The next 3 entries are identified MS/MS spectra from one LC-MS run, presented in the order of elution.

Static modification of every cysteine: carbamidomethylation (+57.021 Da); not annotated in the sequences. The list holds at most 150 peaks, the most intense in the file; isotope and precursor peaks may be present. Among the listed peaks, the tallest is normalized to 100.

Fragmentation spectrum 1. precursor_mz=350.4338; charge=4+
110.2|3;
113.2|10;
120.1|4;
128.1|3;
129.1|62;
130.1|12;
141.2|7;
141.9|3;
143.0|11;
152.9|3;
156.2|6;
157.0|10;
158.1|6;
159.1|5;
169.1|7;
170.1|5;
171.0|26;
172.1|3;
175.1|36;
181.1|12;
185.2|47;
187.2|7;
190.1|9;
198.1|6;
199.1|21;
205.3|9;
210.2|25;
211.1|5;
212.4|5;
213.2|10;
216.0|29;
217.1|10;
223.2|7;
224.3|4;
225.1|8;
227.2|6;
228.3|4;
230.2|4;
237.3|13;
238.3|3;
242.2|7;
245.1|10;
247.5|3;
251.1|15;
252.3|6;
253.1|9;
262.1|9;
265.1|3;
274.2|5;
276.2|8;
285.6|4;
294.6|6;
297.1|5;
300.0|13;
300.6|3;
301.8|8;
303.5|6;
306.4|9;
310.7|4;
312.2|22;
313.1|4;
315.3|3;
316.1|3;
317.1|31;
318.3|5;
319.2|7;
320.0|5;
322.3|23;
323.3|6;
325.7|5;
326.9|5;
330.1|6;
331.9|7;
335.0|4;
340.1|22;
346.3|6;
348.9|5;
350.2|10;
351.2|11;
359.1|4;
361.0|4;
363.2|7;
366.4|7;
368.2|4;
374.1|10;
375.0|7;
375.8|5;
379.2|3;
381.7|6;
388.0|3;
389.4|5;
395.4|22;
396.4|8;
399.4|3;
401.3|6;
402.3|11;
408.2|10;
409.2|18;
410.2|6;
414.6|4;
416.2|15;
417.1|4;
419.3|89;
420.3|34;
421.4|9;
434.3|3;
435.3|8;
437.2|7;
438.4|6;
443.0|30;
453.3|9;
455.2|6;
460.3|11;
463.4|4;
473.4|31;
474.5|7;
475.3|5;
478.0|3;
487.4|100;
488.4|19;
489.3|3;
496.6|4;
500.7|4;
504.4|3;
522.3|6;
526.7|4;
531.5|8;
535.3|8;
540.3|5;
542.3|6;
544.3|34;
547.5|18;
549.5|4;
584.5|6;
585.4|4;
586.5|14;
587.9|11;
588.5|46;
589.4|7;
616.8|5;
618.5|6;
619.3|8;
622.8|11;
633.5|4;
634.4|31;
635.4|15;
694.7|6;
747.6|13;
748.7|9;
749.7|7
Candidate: TNPSDHLSKPFR
Est. probability: 99%
Modified residues: none | Formula: C61H95N19O19 | Bonds covered: 8 of 11 | Order taken from the database: T1-P3, S4-D5
Identified fragments:
110.2 Imm-H
120.1 Imm-F
175.1 y1
199.1 b2-17
322.3 y2
402.3 y3-17
419.3 y3
420.3 y3 13C
443.0 y7^2
544.3 y9^2
547.5 y4
634.4 y5
635.4 y5 13C
747.6 y6

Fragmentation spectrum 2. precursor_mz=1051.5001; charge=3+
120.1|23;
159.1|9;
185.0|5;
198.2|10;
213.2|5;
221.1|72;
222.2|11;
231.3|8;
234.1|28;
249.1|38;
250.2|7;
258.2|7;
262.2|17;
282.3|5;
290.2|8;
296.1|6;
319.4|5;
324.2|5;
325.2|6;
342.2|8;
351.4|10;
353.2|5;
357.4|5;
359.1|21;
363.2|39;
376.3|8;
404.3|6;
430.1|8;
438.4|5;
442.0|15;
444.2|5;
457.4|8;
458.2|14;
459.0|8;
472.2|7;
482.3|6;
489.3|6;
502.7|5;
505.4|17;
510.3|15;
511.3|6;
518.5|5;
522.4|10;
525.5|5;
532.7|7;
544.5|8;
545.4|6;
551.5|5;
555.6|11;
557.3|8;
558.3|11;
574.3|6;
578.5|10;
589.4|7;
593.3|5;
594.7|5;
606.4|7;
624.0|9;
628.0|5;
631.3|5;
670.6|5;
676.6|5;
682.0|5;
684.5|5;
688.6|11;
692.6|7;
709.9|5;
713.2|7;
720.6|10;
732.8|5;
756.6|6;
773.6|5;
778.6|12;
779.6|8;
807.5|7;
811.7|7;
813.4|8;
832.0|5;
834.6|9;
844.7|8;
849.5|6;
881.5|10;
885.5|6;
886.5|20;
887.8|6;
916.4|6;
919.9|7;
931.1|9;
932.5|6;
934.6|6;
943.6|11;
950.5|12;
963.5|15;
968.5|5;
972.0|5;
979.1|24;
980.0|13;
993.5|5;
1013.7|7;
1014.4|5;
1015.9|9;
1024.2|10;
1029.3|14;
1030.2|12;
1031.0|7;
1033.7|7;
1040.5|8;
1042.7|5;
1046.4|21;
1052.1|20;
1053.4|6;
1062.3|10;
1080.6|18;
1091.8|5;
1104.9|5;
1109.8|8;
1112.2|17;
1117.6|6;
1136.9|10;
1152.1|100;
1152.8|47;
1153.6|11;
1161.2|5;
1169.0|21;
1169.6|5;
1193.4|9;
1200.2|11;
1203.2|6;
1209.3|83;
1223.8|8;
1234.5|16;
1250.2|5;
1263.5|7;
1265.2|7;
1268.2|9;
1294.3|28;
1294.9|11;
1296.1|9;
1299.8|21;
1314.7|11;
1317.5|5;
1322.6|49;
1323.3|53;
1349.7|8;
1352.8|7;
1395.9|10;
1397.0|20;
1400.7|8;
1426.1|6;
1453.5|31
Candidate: TFNFGGINPTFADRFDEGGPYAFLNQTR
Est. probability: 90%
Modified residues: none | Formula: C144H202N38O43 | Bonds covered: 10 of 27 | Order taken from the database: T1-F2, I7-F11, D13-Y21, L24-N25, Q26-R28
Identified fragments:
120.1 Imm-F
221.1 a2
249.1 b2
363.2 b3
404.3 y3
510.3 b4
511.3 b4 13C
631.3 y5
778.6 y6
849.5 y7
931.1 y25^3
943.6 y16^2
979.1 y17^2
1152.8 b21^2
1265.2 y22^2
1322.6 y24^2
1395.9 y25^2

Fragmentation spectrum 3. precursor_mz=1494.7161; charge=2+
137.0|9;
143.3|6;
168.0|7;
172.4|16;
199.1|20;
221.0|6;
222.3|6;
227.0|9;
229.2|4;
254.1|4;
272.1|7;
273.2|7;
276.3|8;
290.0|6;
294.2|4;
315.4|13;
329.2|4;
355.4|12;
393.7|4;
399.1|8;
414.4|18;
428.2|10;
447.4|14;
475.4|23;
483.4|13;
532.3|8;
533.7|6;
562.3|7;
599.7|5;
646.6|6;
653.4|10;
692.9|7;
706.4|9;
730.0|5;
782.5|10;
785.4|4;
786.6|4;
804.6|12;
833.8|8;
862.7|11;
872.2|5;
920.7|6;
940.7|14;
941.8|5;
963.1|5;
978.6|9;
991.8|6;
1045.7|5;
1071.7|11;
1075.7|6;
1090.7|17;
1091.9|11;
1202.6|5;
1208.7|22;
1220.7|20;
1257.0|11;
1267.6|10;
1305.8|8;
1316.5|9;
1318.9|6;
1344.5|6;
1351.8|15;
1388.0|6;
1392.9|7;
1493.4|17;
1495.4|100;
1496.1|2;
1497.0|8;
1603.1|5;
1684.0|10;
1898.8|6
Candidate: GLVEGKYDDLPEAAFYMVGTIEDAQEK
Est. probability: 90%
Modified residues: none | Formula: C133H202N30O46S | Bonds covered: 9 of 26 | Order taken from the database: G1-E4, G5-D8, D9-L10, P11-E12, F15-Y16, M17-D23, A24-Q25, E26-K27
Identified fragments:
143.3 a2
276.3 y2
399.1 b4
475.4 y4
730.0 b14^2
862.7 b8
1090.7 b10
1202.6 y11-18
1220.7 y11
1316.5 b12
1388.0 b13
1898.8 y17

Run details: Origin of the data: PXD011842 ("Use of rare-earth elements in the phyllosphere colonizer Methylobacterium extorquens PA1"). Material from Methylorubrum extorquens PA1 was analysed. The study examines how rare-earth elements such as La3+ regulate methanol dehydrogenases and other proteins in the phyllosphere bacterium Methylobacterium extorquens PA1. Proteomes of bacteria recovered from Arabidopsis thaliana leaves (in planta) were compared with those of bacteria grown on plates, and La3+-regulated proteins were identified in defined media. The sample: strain: PA1; material: bacterial cells. Enzyme used for proteolysis: trypsin. Spectra were acquired by HCD fragmentation; the instrument was Orbitrap Fusion. Fragment tolerance: 0.5 m/z.